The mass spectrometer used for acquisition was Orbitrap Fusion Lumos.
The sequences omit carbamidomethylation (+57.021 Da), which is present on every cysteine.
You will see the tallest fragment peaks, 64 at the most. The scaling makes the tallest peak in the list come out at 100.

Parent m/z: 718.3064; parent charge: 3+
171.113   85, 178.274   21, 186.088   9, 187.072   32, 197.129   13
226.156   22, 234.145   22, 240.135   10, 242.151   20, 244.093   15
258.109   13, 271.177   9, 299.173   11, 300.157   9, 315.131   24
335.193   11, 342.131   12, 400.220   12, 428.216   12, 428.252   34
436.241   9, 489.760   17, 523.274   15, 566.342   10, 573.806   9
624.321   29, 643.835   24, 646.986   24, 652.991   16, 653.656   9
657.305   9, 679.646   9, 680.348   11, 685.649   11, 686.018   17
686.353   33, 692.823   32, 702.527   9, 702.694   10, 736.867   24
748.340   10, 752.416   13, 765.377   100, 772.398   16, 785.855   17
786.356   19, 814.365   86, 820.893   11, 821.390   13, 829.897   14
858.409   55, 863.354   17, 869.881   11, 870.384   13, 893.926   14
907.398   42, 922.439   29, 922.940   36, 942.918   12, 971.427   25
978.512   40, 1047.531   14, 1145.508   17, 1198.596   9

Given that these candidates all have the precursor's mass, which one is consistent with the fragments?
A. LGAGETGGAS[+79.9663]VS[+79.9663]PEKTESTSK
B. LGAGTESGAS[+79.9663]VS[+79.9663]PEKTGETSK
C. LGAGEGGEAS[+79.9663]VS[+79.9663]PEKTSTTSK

Option C.

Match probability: 0.99
Fragment assignments: b2 at 171.113, internal GAG at 186.088, internal GE at 187.072, y2 at 234.145, b3 at 242.151, internal GEG at 244.093, internal AGE at 258.109, a4 at 271.177, b4 at 299.173, internal GAGE at 315.131, y3 at 335.193, a5 at 400.220, b5 at 428.216, y4 at 436.241, y9²⁺ at 489.760, y5 at 523.274, y11-H3PO4²⁺ at 573.806, y6 at 624.321, y12-H3PO4²⁺ at 657.305, prec-H3PO4³⁺ at 685.649, y13-H3PO4²⁺ at 692.823, y7 at 752.416, y15-H3PO4²⁺ at 785.855, y15-H3PO4²⁺ iso1 at 786.356, y16-H3PO4²⁺ at 814.365, y16²⁺ at 863.354, y18-H3PO4²⁺ at 907.398, y19-H3PO4²⁺ at 942.918, y20-H3PO4²⁺ at 971.427, y9 at 978.512, y10-H3PO4 at 1047.531, y10 at 1145.508